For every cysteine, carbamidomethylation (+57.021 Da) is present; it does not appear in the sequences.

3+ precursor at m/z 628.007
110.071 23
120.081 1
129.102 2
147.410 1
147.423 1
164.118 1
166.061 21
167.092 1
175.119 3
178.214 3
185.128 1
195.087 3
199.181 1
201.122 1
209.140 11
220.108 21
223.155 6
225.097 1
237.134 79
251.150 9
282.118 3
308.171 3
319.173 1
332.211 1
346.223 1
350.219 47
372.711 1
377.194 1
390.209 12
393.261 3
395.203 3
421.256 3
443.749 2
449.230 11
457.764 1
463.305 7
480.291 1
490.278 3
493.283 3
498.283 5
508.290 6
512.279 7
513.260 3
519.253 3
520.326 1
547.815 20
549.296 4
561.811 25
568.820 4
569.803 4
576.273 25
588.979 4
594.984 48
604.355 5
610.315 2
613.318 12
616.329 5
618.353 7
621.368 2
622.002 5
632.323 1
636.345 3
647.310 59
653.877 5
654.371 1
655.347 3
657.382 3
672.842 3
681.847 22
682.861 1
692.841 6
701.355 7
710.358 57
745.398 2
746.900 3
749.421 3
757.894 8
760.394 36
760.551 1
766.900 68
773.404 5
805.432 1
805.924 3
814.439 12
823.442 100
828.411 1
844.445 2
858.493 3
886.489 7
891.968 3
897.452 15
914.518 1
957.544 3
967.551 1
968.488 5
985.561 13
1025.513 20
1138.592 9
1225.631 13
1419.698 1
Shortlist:
- VHLIGHSLGAHLAGEAGSR - 99%
Mods: none
Formula: C81H132N28O24
Explained intensity: 83%
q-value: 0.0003
Measured neutral mass: 1880.999 Da
Order not shown by the fragments: G17-S18
Explained peaks: 110.071 [imm H]; 167.092 [int(GH-CO)]; 175.119 [y1]; 185.128 [int(LA)]; 195.087 [int(GH)]; 201.122 [int(SL)]; 209.140 [a2]; 223.155 [int(HL-CO)]; 225.097 [int(HS)]; 237.134 [b2]; 251.150 [int(HL)]; 282.118 [int(GHS)]; 308.171 [int(IGH)]; 319.173 [y3]; 332.211 [b3-H2O]; 350.219 [b3]; 372.711 [b7(2+)]; 390.209 [y4]; 395.203 [int(IGHS)]; 421.256 [int(HLIG)]; 449.230 [y9(2+)]; 457.764 [b9(2+)]; 463.305 [b4]; 493.283 [b10(2+)]; 513.260 [y11(2+)]; 519.253 [y5]; 520.326 [b5]; 549.296 [y17(3+)]; 561.811 [b11(2+)]; 569.803 [y12(2+)]; 576.273 [y6]; 594.984 [y18(3+)]; 613.318 [y13(2+)]; 618.353 [b12(2+)]; 622.002 [prec-H2O(3+)]; 647.310 [y7]; 653.877 [b13(2+)]; 654.371 [b13(2+) isotope]; 657.382 [b6]; 672.842 [y14-H2O(2+)]; 681.847 [y14(2+)]; 701.355 [y15-H2O(2+)]; 710.358 [y15(2+)]; 746.900 [b15(2+)]; 757.894 [y16-H2O(2+)]; 760.394 [y8]; 766.900 [y16(2+)]; 814.439 [y17-H2O(2+)]; 823.442 [y17(2+)]; 891.968 [y18(2+)]; 897.452 [y9]; 914.518 [b9]; 967.551 [b10-H2O]; 968.488 [y10]; 985.561 [b10]; 1025.513 [y11]; 1138.592 [y12]; 1225.631 [y13]; 1419.698 [y15]

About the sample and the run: Conditions of this sample: run type: standard; material: synthetic tryptic peptide pool. Fragmentation was carried out by HCD, with Orbitrap Fusion ETD as the instrument. The sample consists of synthetic peptides.